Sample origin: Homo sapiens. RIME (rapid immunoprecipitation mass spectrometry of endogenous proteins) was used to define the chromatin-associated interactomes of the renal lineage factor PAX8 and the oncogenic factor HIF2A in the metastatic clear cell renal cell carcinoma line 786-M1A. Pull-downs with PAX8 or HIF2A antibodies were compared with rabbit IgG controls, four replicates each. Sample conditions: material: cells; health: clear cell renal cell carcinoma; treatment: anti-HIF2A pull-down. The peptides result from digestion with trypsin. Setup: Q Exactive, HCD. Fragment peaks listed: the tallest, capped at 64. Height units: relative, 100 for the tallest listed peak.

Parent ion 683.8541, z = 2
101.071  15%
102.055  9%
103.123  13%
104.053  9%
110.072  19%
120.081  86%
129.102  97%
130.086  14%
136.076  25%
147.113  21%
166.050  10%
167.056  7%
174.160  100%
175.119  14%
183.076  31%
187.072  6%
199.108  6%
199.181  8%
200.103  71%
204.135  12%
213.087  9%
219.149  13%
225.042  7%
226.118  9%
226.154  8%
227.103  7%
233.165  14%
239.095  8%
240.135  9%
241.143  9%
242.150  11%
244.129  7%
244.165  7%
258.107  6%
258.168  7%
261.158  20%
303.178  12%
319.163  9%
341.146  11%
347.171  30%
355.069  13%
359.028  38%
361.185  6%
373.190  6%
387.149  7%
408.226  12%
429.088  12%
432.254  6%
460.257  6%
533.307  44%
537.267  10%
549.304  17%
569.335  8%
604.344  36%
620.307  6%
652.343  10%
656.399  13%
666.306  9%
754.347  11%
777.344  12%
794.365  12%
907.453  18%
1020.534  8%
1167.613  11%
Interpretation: AQFLIQEEFNK, probability 99%
PTMs: none
Chemical formula: C63H95N15O19
Calculated mass: 1365.6929 Da
Precursor mass error: +0.6 ppm
Explained intensity: 45%
Backbone bonds with an ion: 9 of 10
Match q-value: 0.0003
From protein: Ubiquitin carboxyl-terminal hydrolase 25 (USP25, Q9UHP3)
Species: Homo sapiens
Neutral mass: 1365.694 Da
Fragment assignments:
101.071  Imm-Q
102.055  Imm-E
120.081  Imm-F
129.102  y(1)-H2O+
130.086  y(1)-NH3+
147.113  y(1)+
183.076  b(2)-NH3+
200.103  b(2)+
244.129  y(2)-NH3+
261.158  y(2)+
347.171  b(3)+
387.149  int(QEE)
408.226  y(3)+
460.257  b(4)+
537.267  y(4)+
666.306  y(5)+
777.344  y(6)-NH3+
794.365  y(6)+
907.453  y(7)+
1020.534  y(8)+
1167.613  y(9)+